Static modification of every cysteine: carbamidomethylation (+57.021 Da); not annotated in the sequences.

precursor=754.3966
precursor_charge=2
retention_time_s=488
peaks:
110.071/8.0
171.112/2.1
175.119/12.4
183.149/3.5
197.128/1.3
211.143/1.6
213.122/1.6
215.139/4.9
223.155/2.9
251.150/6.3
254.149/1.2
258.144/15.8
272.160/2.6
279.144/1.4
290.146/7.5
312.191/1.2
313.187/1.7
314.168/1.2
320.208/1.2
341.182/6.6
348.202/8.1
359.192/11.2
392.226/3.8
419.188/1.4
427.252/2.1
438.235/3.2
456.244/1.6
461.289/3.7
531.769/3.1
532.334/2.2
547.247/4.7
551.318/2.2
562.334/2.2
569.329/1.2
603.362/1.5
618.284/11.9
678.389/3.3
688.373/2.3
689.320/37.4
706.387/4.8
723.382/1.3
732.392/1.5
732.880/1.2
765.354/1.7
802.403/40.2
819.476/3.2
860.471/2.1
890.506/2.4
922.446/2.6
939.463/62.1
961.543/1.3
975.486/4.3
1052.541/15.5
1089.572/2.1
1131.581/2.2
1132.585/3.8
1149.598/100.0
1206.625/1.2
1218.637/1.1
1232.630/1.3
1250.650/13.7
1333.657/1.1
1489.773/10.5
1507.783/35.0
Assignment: SGLTPLHLAAQEDR
Confidence: almost certain, 99%
Precursor error: -0.3 ppm | Intensity explained: 89% | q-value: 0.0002 | Observed mass: 1506.779 Da | Stretches of unproven order: S1-L3
Peaks accounted for: y1 +R (175.119); y2 +D (290.146); y3 +E (419.188); y4 +Q (547.247); y5 +A (618.284); y6 +A (689.320); y7 +L (802.403); y8 +H (939.463); y9 +L (1052.541); y10 +P (1149.598); y11 +T (1250.650); b3 +SGL (258.144); b4 +T (359.192); b5 +P (456.244); b6 +L (569.329); b7 +H (706.387); b8 +L (819.476); b9 +A (890.506); b10 +A (961.543); b12 +QE (1218.637); y10-H2O (1131.581); y11-H2O (1232.630); b4-H2O (341.182); b5-H2O (438.235); b6-H2O (551.318); b7-H2O (688.373); a7 (678.389); precursor (1507.783); int(GL) (171.112); int(PL-CO) (183.149); int(LT-H2O) (197.128); int(PL) (211.143); int(LT) (215.139); int(LH-CO) (223.155); int(LH) (251.150); int(GLT-H2O) (254.149); int(GLT) (272.160); int(LTP) (312.191); int(PLH) (348.202); int(PLHL) (461.289); int(PLHLAA) (603.362); immonium H (110.071)

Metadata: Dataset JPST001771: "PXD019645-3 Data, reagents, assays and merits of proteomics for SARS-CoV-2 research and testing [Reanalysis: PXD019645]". The digestion used trypsin. MS instrument: Orbitrap Fusion Lumos.